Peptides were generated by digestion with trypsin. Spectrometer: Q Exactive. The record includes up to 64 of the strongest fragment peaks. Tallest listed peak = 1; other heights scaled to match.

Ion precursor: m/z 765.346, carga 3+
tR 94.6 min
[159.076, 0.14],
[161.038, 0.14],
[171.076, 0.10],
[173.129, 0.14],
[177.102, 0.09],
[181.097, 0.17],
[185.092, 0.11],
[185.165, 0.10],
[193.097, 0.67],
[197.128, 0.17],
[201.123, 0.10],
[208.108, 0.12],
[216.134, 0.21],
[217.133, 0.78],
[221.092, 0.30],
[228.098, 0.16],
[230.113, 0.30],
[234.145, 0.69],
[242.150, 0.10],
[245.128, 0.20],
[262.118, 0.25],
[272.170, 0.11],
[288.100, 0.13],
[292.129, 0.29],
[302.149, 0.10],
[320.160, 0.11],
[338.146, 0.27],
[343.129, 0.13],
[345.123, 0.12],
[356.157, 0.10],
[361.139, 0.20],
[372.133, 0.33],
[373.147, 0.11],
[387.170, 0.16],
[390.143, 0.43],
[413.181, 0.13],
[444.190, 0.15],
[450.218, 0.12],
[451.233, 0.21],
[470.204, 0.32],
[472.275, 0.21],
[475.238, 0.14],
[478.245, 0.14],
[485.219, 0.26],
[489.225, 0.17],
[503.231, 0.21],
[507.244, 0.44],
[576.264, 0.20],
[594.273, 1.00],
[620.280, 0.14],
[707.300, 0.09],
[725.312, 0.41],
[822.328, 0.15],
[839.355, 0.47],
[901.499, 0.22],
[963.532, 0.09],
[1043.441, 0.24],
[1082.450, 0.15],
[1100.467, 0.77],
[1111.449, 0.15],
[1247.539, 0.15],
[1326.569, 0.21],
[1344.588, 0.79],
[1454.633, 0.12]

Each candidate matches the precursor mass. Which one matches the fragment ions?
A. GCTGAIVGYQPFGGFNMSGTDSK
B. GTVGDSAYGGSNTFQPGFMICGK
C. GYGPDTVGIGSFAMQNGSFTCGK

Choice A (GCTGAIVGYQPFGGFNMSGTDSK). Matched b and y ion counts: 13 for A, 1 for B and 1 for C.

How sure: 99%
Annotated peaks: {"234.15": "y(2)", "450.22": "y(4)", "507.24": "y(5)", "594.27": "y(6)", "725.31": "y(7)", "839.36": "y(8)", "1043.44": "y(10)", "1100.47": "y(11)", "1247.54": "y(12)", "1344.59": "y(13)", "161.04": "b(2)", "390.14": "b(5)", "503.23": "b(6)", "216.13": "y(2)-H2O", "489.23": "y(5)-H2O", "576.26": "y(6)-H2O", "707.30": "y(7)-H2O", "822.33": "y(8)-NH3", "1082.45": "y(11)-H2O", "1326.57": "y(13)-H2O", "1454.63": "y(14)-H2O", "372.13": "b(5)-H2O", "485.22": "b(6)-H2O", "159.08": "int. TG", "193.10": "int. GY-CO", "217.13": "int. PF-CO", "221.09": "int. GY", "230.11": "int. TGA", "242.15": "int. GAI", "245.13": "int. PF", "262.12": "int. FN", "292.13": "int. YQ", "302.15": "int. PFG", "320.16": "int. VGY", "620.28": "int. PFGGFN"}